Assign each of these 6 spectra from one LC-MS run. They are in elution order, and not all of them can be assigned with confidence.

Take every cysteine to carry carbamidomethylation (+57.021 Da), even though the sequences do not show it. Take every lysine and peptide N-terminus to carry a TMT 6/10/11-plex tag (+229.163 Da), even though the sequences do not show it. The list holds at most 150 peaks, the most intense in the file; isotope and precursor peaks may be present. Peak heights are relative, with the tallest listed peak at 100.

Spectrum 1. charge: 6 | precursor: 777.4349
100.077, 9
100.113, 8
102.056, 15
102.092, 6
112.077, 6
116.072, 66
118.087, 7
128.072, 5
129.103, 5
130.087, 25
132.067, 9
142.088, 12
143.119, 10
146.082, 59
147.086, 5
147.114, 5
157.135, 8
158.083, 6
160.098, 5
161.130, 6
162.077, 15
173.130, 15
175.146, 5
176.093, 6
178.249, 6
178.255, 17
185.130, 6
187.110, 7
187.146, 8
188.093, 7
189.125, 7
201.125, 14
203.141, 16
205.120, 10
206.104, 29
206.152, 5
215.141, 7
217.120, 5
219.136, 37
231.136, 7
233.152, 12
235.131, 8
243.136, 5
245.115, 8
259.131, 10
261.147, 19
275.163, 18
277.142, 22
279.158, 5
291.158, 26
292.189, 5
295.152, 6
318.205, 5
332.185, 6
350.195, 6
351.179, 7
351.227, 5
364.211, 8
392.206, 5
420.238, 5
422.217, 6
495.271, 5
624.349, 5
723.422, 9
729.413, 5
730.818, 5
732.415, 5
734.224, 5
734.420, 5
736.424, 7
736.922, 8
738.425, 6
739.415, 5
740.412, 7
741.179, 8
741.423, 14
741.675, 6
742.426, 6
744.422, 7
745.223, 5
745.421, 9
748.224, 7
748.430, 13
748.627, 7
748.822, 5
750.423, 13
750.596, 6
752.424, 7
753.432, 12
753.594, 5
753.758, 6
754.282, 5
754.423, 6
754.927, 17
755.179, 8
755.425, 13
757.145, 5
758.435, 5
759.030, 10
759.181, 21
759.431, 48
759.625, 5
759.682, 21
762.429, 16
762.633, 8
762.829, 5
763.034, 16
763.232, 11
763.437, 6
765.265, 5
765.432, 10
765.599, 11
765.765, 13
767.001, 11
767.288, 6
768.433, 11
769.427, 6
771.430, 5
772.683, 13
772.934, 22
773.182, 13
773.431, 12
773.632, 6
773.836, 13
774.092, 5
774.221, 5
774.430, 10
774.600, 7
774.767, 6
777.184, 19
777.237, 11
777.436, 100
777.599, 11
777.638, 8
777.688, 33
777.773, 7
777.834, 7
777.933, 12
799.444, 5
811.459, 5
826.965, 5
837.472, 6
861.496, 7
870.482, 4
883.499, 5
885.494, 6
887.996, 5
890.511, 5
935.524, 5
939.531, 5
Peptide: unknown

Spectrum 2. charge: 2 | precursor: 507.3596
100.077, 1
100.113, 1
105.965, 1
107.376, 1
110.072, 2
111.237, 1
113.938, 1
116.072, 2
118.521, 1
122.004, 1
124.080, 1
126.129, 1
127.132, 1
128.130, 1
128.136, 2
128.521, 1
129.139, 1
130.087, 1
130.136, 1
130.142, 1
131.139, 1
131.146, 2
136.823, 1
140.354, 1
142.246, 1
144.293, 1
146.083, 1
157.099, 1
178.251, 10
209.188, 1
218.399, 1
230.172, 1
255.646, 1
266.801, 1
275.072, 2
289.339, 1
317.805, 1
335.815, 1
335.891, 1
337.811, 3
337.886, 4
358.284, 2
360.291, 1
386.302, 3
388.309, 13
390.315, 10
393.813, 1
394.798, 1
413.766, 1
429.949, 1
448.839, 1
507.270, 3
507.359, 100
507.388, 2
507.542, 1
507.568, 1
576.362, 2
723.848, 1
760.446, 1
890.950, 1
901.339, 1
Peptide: unidentified

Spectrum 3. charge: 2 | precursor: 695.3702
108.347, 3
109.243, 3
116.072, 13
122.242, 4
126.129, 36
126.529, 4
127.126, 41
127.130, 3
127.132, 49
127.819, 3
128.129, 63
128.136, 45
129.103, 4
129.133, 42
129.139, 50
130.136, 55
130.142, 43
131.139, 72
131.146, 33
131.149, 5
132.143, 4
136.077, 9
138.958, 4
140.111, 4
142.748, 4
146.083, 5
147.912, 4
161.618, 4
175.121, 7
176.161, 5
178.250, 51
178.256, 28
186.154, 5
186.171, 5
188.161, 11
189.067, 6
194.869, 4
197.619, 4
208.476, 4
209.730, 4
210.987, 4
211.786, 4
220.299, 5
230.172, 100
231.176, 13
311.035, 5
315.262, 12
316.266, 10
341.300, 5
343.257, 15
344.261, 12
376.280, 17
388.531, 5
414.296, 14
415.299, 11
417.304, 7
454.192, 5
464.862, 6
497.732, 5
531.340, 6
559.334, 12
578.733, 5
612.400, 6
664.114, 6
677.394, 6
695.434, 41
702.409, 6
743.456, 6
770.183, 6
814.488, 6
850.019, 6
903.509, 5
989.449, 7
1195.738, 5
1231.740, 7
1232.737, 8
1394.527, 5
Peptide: none found

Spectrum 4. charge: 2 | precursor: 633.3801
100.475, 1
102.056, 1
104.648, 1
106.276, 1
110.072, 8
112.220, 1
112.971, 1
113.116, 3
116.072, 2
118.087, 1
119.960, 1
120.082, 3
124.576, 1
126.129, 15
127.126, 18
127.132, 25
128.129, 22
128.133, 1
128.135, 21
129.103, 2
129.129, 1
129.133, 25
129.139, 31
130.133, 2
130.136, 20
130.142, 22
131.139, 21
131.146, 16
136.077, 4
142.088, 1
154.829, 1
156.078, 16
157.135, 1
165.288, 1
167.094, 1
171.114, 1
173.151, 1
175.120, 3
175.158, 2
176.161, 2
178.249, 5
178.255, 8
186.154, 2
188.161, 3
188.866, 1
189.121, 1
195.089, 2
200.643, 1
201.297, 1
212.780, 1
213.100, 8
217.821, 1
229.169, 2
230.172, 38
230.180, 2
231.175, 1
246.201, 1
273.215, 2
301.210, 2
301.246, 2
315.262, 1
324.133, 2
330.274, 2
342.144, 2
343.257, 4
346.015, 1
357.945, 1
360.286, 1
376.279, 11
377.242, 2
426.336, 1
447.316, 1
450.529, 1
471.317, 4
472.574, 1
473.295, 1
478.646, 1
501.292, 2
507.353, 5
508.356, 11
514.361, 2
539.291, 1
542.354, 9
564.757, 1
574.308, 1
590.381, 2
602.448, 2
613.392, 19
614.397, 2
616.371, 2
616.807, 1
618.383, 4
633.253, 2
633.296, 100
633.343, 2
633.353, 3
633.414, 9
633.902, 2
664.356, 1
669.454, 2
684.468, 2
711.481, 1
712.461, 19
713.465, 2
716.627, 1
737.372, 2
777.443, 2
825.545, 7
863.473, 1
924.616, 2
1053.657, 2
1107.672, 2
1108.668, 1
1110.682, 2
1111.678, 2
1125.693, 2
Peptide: no peptide assigned

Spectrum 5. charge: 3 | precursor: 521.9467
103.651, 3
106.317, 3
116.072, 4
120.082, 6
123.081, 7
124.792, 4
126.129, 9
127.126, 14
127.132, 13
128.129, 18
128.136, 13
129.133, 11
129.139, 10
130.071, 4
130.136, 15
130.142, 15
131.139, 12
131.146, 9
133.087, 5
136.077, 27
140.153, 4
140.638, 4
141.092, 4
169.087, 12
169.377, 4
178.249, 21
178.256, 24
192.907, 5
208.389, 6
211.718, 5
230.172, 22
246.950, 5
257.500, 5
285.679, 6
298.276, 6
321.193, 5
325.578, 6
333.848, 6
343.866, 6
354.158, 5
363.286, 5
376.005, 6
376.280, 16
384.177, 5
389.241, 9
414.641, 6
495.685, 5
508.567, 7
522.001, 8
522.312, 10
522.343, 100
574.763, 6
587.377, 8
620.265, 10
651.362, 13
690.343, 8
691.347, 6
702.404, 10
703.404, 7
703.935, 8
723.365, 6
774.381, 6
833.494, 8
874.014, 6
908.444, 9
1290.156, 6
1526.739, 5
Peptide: unknown

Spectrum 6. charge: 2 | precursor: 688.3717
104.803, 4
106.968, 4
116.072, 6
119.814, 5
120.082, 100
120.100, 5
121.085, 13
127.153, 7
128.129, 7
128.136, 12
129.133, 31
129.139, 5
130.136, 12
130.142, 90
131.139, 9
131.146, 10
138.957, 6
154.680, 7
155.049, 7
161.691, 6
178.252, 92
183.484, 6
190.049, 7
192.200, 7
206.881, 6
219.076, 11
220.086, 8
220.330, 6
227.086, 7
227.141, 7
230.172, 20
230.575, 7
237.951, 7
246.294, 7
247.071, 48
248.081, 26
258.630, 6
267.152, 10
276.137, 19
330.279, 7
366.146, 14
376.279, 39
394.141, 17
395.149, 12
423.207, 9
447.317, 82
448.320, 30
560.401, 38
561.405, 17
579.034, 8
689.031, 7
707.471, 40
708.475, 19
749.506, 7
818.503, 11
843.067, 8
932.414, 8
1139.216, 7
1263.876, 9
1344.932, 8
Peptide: no confident match

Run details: Organism: Desulfitobacterium hafniense DCB-2. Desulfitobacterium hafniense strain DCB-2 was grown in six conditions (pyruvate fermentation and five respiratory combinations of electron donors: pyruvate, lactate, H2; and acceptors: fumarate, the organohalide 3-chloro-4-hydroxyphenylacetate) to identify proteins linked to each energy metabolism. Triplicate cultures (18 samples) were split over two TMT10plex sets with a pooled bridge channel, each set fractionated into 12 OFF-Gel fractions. The sample: strain: DCB-2; material: cells; extract: OFF-Gel peptide fraction; fraction: 06. Cleaved with trypsin. Fragmentation: HCD; instrument: Orbitrap Fusion Lumos.